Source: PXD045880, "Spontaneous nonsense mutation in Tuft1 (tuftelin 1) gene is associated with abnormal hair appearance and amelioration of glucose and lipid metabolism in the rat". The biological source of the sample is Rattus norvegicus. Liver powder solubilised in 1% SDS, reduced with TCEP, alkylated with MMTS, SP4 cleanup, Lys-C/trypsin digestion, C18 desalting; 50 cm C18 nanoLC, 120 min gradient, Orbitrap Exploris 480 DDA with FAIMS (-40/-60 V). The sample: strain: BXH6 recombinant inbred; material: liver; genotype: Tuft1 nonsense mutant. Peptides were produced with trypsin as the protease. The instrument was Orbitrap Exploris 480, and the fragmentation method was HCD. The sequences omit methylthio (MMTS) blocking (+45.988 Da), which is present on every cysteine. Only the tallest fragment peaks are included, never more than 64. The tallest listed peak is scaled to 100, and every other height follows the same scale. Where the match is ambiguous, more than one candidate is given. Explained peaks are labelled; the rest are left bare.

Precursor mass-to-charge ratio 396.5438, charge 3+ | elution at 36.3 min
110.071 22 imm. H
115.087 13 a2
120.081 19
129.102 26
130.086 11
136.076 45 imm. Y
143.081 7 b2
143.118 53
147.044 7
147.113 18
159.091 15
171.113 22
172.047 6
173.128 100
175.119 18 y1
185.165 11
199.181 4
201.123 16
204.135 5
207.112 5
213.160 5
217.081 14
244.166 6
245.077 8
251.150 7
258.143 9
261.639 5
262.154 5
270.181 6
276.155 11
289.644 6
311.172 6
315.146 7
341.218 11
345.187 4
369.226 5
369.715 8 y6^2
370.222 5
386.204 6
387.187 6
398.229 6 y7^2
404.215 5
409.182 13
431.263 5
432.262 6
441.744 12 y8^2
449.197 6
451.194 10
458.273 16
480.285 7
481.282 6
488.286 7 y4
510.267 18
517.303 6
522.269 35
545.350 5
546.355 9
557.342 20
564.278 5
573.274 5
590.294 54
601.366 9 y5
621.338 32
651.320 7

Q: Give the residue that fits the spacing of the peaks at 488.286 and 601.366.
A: It works out to 113.080, which fits leucine or isoleucine (L/I) (residue mass 113.084).

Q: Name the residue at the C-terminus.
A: R, arginine.

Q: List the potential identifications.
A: AAYSGHLDVVR
Confidence: very high
Other possibilities: none found

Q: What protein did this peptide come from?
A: Ankrd49 protein (Ankrd49, B1WC29), residues 115 to 125.